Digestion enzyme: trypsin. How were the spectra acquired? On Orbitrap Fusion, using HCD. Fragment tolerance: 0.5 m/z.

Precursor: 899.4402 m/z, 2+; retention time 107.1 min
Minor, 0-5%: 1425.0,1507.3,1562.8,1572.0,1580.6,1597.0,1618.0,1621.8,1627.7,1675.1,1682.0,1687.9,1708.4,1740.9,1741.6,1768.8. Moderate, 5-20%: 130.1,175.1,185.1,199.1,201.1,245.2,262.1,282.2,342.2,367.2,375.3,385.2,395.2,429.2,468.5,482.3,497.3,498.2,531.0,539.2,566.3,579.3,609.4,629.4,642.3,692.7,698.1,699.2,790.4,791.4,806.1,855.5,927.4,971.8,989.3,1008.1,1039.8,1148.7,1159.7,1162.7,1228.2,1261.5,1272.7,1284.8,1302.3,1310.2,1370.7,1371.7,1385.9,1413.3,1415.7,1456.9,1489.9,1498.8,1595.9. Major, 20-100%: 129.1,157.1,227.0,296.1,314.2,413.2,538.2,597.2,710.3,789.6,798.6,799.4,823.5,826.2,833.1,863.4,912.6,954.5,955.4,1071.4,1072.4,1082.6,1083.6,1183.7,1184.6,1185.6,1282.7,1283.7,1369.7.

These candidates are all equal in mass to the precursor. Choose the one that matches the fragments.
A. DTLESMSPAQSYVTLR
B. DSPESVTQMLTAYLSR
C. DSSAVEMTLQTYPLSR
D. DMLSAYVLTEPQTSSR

Option B. Match counts for b and y ions: 3 for A, 16 for B, 5 for C and 2 for D.

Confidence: 0.99
Fragment assignments: 157.1 y1-H2O+, 175.1 y1+ or a2+, 185.1 b2-H2O+, 245.2 y2-NH3+, 262.1 y2+, 375.3 y3+, 429.2 b4+, 498.2 b5-H2O+, 538.2 y4+, 539.2 y4+ isotope, 597.2 b6-H2O+, 609.4 y5+, 710.3 y6+, 798.6 y14++, 823.5 y7+, 954.5 y8+, 955.4 y8+ isotope, 1071.4 b10-NH3+, 1082.6 y9+, 1083.6 y9+ isotope, 1183.7 y10+, 1184.6 y10+ isotope, 1282.7 y11+, 1283.7 y11+ isotope, 1369.7 y12+, 1370.7 y12+ isotope, 1498.8 y13+, 1595.9 y14+, 1597.0 y14+ isotope